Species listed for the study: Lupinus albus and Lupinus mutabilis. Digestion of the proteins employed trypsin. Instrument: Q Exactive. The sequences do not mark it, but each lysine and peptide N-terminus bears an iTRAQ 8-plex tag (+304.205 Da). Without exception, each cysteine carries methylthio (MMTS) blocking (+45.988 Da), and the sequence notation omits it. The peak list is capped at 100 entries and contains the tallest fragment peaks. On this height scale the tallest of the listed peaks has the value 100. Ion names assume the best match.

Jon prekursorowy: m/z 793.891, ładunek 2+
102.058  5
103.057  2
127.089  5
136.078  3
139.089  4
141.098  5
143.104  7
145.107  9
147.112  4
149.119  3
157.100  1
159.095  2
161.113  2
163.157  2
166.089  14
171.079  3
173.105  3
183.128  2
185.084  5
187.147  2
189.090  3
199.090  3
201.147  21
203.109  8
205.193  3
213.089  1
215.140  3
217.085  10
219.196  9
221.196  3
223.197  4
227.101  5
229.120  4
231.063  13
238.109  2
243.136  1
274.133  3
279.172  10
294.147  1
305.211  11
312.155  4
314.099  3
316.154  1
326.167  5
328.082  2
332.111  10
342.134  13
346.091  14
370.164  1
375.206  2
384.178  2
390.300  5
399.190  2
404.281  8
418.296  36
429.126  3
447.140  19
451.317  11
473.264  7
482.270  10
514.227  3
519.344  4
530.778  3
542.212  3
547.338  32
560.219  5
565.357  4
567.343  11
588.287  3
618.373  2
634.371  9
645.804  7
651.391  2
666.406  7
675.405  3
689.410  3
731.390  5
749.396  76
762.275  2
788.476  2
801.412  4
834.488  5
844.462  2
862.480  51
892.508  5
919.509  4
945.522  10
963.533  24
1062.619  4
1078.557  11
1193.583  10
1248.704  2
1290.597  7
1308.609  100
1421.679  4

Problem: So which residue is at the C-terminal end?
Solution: Phenylalanine, i.e. F.

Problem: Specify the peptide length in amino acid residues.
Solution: 11 residues in total.

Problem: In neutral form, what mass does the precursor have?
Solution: 1585.767 Da, i.e. (m/z − 1.00728) × 2.

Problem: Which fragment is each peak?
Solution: int. LT (215.140), int. DL (229.120), int. DD (231.063), y2 (279.172), intact tag (305.211), int. ESD-H2O (314.099), int. ESD (332.111), int. DDD (346.091), a1 (390.300), b1 (418.296), a2 (519.344), b2 (547.338), b3 (634.371), b4-H2O (731.390), b4 (749.396), a5 (834.488), b5 (862.480), b6-H2O (945.522), b6 (963.533), b7 (1078.557), b8 (1193.583), b9-H2O (1290.597), b9 (1308.609)

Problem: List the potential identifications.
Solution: LESDLTDDDLF (99%)

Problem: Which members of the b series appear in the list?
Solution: b1, b2, b3, b4, b5, b6, b7, b8 and b9.